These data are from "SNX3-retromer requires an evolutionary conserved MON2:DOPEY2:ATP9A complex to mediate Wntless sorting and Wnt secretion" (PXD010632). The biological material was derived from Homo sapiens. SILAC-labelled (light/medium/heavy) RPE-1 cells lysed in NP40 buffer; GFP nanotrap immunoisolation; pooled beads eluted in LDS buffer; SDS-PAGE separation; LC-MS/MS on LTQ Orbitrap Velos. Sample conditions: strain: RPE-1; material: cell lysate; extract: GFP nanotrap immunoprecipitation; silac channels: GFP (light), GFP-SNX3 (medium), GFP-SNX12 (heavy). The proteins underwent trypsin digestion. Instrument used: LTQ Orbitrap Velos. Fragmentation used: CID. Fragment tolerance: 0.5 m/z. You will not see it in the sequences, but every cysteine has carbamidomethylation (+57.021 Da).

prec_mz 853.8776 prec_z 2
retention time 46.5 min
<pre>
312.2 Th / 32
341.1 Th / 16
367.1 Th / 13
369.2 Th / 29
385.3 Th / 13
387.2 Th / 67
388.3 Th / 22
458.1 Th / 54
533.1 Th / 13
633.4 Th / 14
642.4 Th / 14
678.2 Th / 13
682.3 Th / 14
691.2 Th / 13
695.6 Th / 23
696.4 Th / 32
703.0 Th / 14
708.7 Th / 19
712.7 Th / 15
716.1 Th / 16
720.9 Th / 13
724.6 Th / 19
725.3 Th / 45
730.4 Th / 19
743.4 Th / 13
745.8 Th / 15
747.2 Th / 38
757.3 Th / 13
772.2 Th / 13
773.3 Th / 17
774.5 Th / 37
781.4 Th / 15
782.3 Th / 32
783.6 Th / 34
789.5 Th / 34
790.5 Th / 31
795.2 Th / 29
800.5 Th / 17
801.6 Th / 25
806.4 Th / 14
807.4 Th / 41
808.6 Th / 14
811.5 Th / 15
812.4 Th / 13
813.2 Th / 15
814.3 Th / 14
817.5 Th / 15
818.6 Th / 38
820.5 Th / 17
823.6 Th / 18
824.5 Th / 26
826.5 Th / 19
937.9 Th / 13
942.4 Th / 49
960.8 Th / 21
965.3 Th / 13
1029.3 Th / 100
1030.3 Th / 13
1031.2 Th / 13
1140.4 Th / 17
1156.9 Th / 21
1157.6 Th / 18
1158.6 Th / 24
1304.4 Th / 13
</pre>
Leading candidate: EEGSFQSCSFCK(+8)PK(+8)
Confidence: 99%
PTMs: a heavy SILAC label on K12 and a heavy SILAC label on K14; Calculated monoisotopic mass: 1705.7411 Da; Taxon: Homo sapiens; Order not shown by the fragments: E2-G3, S9-K14
Assigned peaks:
<pre>
312.2 Th / 32 none
341.1 Th / 16 none
367.1 Th / 13 none
369.2 Th / 29 none
385.3 Th / 13 none
387.2 Th / 67 none
388.3 Th / 22 none
458.1 Th / 54 none
533.1 Th / 13 none
633.4 Th / 14 none
642.4 Th / 14 none
678.2 Th / 13 b6
682.3 Th / 14 none
691.2 Th / 13 none
695.6 Th / 23 none
696.4 Th / 32 y11^2
703.0 Th / 14 none
708.7 Th / 19 none
712.7 Th / 15 none
716.1 Th / 16 none
720.9 Th / 13 none
724.6 Th / 19 none
725.3 Th / 45 none
730.4 Th / 19 none
743.4 Th / 13 none
745.8 Th / 15 none
747.2 Th / 38 b7-H2O
757.3 Th / 13 none
772.2 Th / 13 none
773.3 Th / 17 none
774.5 Th / 37 none
781.4 Th / 15 none
782.3 Th / 32 y6
783.6 Th / 34 none
789.5 Th / 34 y13^2
790.5 Th / 31 none
795.2 Th / 29 none
800.5 Th / 17 none
801.6 Th / 25 none
806.4 Th / 14 none
807.4 Th / 41 none
808.6 Th / 14 none
811.5 Th / 15 none
812.4 Th / 13 none
813.2 Th / 15 none
814.3 Th / 14 none
817.5 Th / 15 none
818.6 Th / 38 none
820.5 Th / 17 none
823.6 Th / 18 none
824.5 Th / 26 none
826.5 Th / 19 none
937.9 Th / 13 none
942.4 Th / 49 y7
960.8 Th / 21 none
965.3 Th / 13 none
1029.3 Th / 100 y8
1030.3 Th / 13 y8+i
1031.2 Th / 13 none
1140.4 Th / 17 none
1156.9 Th / 21 none
1157.6 Th / 18 y9
1158.6 Th / 24 none
1304.4 Th / 13 y10
</pre>